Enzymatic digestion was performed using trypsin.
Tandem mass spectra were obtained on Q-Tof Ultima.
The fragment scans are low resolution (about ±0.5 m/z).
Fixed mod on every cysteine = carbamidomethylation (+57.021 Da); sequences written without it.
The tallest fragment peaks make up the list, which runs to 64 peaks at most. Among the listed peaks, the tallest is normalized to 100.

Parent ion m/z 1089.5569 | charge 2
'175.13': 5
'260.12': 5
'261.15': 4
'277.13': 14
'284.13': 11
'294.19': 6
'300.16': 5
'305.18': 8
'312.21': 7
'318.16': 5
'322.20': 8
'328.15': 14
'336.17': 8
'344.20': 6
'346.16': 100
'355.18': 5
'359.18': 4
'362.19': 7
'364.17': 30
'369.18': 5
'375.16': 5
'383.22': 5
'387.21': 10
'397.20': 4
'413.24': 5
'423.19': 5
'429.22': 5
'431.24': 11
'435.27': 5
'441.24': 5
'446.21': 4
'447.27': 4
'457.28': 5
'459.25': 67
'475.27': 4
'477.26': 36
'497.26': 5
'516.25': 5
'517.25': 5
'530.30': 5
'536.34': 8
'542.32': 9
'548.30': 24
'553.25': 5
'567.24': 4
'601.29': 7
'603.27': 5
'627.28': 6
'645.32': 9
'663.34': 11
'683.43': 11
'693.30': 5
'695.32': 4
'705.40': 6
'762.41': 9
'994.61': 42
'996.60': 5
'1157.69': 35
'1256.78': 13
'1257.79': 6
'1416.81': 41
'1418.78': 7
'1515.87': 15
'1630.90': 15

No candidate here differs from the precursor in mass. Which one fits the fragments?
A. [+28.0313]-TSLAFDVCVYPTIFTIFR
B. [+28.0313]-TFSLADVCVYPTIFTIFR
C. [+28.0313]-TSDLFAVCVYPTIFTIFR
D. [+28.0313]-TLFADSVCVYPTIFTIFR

(B)
A count of matched b and y ions gives 14 for A, 17 for B, 12 for C and 12 for D.

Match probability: 90%
Fragment assignments: [(175.13, "y1"), (260.12, "b2-NH3"), (277.13, "b2"), (305.18, "y2-NH3"), (322.20, "y2"), (336.17, "a3"), (346.16, "b3-H2O"), (364.17, "b3"), (435.27, "y3"), (459.25, "b4-H2O"), (477.26, "b4"), (530.30, "b5-H2O"), (536.34, "y4"), (548.30, "b5"), (645.32, "b6-H2O"), (663.34, "b6"), (683.43, "y5"), (762.41, "b7"), (994.61, "y8"), (1157.69, "y9"), (1256.78, "y10"), (1257.79, "y10 iso1"), (1416.81, "y11"), (1515.87, "y12"), (1630.90, "y13")]